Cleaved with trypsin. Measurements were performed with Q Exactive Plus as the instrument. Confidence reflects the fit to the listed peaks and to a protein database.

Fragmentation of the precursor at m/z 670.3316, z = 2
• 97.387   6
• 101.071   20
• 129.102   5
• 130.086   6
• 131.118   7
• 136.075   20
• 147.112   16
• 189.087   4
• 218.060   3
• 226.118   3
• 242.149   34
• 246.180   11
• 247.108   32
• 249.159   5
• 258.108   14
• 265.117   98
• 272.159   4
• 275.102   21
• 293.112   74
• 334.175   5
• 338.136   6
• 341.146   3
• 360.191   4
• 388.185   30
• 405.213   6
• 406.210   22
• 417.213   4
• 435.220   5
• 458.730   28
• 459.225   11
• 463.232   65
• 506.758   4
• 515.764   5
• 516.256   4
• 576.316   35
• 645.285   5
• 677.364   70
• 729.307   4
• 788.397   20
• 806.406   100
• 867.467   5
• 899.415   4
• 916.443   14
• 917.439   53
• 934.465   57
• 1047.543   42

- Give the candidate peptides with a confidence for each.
  EYLQETLGC[+57.0215]VK, 99%

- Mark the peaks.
  101.071 (Imm-Q) | 129.102 (y1-H2O) | 130.086 (y1-NH3) | 136.075 (Imm-Y) | 147.112 (y1) | 218.060 (int GC[+57.0215]) | 242.149 (int LQ) | 246.180 (y2) | 258.108 (int QE) | 265.117 (a2) | 272.159 (int TLG) | 275.102 (b2-H2O) | 293.112 (b2) | 388.185 (b3-H2O) | 405.213 (int YLQ) | 406.210 (y3) | 458.730 (y8-H2O²⁺) | 459.225 (y8-NH3²⁺) | 463.232 (y4) | 515.764 (y9-NH3²⁺) | 576.316 (y5) | 645.285 (b5-H2O) | 677.364 (y6) | 788.397 (y7-H2O) | 806.406 (y7) | 916.443 (b8-H2O) | 1047.543 (y9)